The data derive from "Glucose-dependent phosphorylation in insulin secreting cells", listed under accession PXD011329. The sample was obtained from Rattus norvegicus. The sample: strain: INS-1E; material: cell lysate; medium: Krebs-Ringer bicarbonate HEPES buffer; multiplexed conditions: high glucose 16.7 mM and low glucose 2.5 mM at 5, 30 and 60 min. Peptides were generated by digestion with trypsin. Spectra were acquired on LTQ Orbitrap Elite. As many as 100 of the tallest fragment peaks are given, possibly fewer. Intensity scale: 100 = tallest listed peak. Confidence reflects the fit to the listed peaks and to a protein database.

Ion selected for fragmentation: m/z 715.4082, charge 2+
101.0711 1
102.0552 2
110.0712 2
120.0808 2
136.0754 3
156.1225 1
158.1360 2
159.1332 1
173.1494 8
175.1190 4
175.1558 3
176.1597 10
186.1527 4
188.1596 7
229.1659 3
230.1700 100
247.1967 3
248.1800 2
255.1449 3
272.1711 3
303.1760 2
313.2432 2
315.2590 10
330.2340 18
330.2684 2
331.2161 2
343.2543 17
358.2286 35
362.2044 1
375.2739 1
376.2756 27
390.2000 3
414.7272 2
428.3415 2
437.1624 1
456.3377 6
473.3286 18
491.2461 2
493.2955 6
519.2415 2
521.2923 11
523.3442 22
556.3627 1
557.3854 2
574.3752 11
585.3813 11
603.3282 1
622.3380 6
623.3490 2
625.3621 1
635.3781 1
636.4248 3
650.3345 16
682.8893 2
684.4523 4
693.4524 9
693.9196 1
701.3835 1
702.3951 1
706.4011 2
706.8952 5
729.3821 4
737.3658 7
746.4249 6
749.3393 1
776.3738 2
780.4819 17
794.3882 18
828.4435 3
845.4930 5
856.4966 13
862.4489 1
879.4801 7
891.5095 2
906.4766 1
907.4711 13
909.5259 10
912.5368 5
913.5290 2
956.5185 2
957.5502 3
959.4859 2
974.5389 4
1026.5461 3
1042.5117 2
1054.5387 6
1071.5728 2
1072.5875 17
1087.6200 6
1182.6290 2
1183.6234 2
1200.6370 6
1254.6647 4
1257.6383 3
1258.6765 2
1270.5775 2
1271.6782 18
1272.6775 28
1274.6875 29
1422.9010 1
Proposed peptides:
- [+229.1629]-QYESGIFK[+229.1629], very strong
Mods: a TMT 6/10/11-plex tag on the N-terminus and a TMT 6/10/11-plex tag on K8 | Calculated monoisotopic mass: 1428.8019 Da | Precursor error: -0.0 ppm | Matched intensity: 53% | Backbone bonds with an ion: 7 of 7 | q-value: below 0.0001 | Protein match: Uridine 5'-monophosphate synthase (Umps, A0ABK0M2N2) | Protein's organism: Rattus norvegicus | Precursor neutral mass: 1428.802 Da | Residues the ladder does not order: none
Fragment matches:
  101.0711 imm Q
  102.0552 imm E
  120.0808 imm F
  136.0754 imm Y
  230.1700 cleaved tag
  330.2340 a1
  358.2286 b1
  376.2756 y1
  493.2955 a2
  521.2923 b2
  523.3442 y2
  622.3380 a3
  636.4248 y3
  650.3345 b3
  693.4524 y4
  706.4011 p-18^2
  706.8952 p-17^2
  737.3658 b4
  776.3738 b5-18
  780.4819 y5
  794.3882 b5
  879.4801 a6
  891.5095 y6-18
  907.4711 b6
  909.5259 y6
  1026.5461 a7
  1054.5387 b7
  1072.5875 y7